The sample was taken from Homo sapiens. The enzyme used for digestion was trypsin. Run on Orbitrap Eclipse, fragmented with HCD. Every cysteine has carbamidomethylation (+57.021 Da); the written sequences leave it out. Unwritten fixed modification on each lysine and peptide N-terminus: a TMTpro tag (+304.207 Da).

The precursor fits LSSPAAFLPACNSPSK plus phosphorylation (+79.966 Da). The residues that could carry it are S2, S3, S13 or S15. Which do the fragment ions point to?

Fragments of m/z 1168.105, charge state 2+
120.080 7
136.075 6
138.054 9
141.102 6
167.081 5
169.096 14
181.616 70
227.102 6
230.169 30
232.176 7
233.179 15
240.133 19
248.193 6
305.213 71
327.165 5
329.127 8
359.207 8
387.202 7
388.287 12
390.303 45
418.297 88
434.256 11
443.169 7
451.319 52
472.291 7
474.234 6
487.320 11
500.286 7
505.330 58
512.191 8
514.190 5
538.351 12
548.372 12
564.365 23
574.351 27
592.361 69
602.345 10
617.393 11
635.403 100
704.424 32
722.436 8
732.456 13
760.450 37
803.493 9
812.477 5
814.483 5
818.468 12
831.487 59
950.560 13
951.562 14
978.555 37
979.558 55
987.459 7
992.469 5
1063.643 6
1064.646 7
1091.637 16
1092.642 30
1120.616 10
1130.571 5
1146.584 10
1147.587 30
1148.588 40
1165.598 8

LSSPAAFLPACNS(ph)PSK, with S13 as the site. Ion evidence (y2 at 538.351 and y3 at 635.403) fits S13, not S15. The ion evidence from b3 at 592.361, b6 at 831.487 and b7 at 978.555 matches a modified S13 and not a modification on S3. Take b2 at 505.330, b3 at 592.361 and b6 at 831.487: this evidence fits S13 and not S2.

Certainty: secure, 99%
Interpreted peaks:
* 120.08 = imm(F)
* 141.10 = int. PA-CO
* 169.10 = int. PA
* 240.13 = int. PAA
* 305.21 = intact tag
* 327.17 = int. SPAA
* 329.13 = int. PAC
* 387.20 = int. PAAF
* 390.30 = a1
* 418.30 = b1
* 443.17 = int. PACN
* 451.32 = y1
* 487.32 = b2-H2O
* 500.29 = int. PAAFL
* 505.33 = b2
* 538.35 = y2
* 564.37 = a3
* 574.35 = b3-H2O
* 592.36 = b3
* 617.39 = y3-H2O
* 635.40 = y3
* 704.42 = y4-H3PO4
* 732.46 = a5
* 760.45 = b5
* 803.49 = a6
* 818.47 = y5-H3PO4
* 831.49 = b6
* 950.56 = a7
* 951.56 = a7 13C
* 978.56 = b7
* 1063.64 = a8
* 1091.64 = b8
* 1146.58 = y8-H3PO4